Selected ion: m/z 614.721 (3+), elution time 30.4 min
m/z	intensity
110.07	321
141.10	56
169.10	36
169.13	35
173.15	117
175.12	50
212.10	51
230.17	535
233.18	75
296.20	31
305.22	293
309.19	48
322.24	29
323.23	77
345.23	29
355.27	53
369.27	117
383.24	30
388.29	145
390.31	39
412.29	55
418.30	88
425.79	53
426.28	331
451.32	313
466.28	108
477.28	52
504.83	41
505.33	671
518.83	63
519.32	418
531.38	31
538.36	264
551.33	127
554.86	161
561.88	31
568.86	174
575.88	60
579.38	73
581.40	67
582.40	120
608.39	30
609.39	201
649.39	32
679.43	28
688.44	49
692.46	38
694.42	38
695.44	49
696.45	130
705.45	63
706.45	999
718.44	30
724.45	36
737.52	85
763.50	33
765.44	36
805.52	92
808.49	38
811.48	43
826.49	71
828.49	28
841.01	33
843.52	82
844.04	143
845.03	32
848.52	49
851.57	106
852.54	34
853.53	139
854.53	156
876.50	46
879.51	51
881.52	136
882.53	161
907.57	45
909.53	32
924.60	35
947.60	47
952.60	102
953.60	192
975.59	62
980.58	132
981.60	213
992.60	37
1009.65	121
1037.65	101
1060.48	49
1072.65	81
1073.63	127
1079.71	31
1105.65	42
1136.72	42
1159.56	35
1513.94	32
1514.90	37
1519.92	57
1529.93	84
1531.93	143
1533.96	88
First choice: [TMTpro]-K[TMTpro]NWVPASK[TMTpro] [99%]
Theoretical neutral mass: 1841.1345 Da
Intensity explained: 35%
Cleavages seen: 7 of 7
Protein: Homer protein homolog 2 (Homer2, Q9QWW1)
Organism: Mus musculus
Observed mass: 1841.141 Da
Order not shown by the fragments: none
Fragment annotation:
y1	451.32
y2	538.36
y3	609.39
y4	706.45
y5	805.52
y7	1105.65
b1	737.52
b1 2+	369.27
b2	851.57
b2 2+	426.28
b3	1037.65
b3 2+	519.32
b4	1136.72
b4 2+	568.86
y4-H2O	688.44
b5-H2O 2+	608.39
a3	1009.65
tag ion	305.22

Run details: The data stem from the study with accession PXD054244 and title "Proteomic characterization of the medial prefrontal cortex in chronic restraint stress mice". Sampled organism(s): Mus musculus. The sample: material: medial prefrontal cortex. The enzyme used for digestion was trypsin. Instrument used: Orbitrap Fusion Lumos.